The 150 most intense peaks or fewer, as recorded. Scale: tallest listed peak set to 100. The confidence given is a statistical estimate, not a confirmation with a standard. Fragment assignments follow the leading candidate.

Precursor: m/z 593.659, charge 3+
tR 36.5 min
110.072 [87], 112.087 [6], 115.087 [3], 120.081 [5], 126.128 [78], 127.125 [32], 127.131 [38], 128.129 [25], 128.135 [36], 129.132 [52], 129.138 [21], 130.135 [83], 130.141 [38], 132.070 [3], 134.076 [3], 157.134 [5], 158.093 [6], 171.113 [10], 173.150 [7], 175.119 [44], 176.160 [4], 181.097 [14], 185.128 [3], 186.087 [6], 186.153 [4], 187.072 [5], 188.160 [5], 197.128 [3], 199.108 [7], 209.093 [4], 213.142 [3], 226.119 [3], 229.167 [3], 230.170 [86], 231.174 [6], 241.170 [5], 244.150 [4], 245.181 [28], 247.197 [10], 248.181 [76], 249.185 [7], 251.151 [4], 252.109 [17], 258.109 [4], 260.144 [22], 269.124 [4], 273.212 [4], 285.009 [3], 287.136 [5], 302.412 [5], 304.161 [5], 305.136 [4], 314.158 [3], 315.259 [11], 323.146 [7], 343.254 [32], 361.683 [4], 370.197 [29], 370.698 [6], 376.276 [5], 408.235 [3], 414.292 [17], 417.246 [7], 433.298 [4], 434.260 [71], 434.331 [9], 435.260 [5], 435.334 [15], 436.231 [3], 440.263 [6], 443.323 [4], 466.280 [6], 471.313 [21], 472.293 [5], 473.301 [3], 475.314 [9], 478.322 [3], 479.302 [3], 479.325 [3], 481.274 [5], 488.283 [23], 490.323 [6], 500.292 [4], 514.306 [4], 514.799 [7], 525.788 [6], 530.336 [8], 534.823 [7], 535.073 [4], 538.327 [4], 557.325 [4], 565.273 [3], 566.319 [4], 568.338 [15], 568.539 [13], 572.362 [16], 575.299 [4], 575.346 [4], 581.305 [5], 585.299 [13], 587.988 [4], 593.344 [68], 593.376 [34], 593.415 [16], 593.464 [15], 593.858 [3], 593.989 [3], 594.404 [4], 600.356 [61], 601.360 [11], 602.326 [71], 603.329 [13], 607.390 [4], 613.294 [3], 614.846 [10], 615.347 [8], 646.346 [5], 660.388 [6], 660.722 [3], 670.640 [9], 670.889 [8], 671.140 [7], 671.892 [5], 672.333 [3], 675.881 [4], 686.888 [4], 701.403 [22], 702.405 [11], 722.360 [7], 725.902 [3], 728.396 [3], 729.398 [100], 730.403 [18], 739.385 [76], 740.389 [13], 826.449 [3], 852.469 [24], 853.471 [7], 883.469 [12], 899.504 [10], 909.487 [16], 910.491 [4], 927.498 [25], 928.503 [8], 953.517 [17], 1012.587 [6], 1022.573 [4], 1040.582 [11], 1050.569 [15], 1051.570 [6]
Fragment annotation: y(1) +R = 175.12 | y(2) +E = 304.16 | y(3) +I = 417.25 | y(4) +A = 488.28 | y(5) +N = 602.33 | y(6) +H = 739.39 | y(6)++ = 370.20 | y(7) +I = 852.47 | y(8) +T = 953.52 | y(9) +P = 1050.57 | y(9)++ = 525.79 | b(1) +[TMT6plex]-I = 343.25 | b(2) +A = 414.29 | b(3) +G = 471.31 | b(4) +E = 600.36 | b(5) +E = 729.40 | b(6) +P = 826.45 | b(7) +T = 927.50 | b(8) +I = 1040.58 | b(10)++ +HN = 646.35 | y(1)-NH3 = 158.09 | y(2)-NH3 = 287.14 | y(5)-NH3 = 585.30 | y(6)-NH3 = 722.36 | y(6)-NH3++ = 361.68 | y(10)-H2O++ = 581.31 | b(7)-H2O = 909.49 | b(8)-H2O = 1022.57 | a(1) = 315.26 | a(3) = 443.32 | a(4) = 572.36 | a(5) = 701.40 | a(7) = 899.50 | a(8) = 1012.59 | parent-NH3+++ = 587.99 | internal AI-CO = 157.13 | internal PT-CO = 171.11 | internal PT-H2O = 181.10 | internal AI = 185.13 | internal NA = 186.09 | internal GE = 187.07 | internal PT = 199.11 | internal IH = 251.15 | internal HN = 252.11 | internal AGE = 258.11 | internal HNA = 323.15 | internal IHNA = 436.23 | imm H = 110.07 | imm R-NH3 = 112.09 | cleaved tag = 230.17 | reporter ion = 126.13 | reporter ion = 127.13 | reporter ion = 127.13 | reporter ion = 128.13 | reporter ion = 128.14 | reporter ion = 129.13 | reporter ion = 129.14 | reporter ion = 130.14 | reporter ion = 130.14 | cleaved tag M+1 = 231.17 | y(6)++ M+1 = 370.70 | b(4) M+1 = 601.36 | y(5) M+1 = 603.33 | a(5) M+1 = 702.41 | b(5) M+1 = 730.40 | y(6) M+1 = 740.39 | y(7) M+1 = 853.47 | b(7)-H2O M+1 = 910.49 | b(7) M+1 = 928.50 | y(9) M+1 = 1051.57
Candidates:
1) [TMT6plex]-IAGEEPTIHNAIER, probability 0.99
Modifications: a TMT 6/10/11-plex tag on the N-terminus; Chemical formula: C74[13C]4H128N21[15N]O25; Monoisotopic mass: 1777.9526 Da; Bond coverage: 13 of 13; Protein match: Band 7 protein (SEA0027, Q54704); Position in protein: 105-118; Organism: Synechococcus elongatus

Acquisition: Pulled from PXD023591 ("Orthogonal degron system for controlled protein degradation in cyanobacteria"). Sample origin: Synechococcus elongatus PCC 7942 = FACHB-805. Sample conditions: strain: PCC 7942; method: TMT labelling, nanoLC-MS/MS Q Exactive HF-X, HCD DDA; mixed conditions: uninduced, 2 h induced, 4 h induced degron system (3 replicates each). The peptides come from proteins digested with trypsin.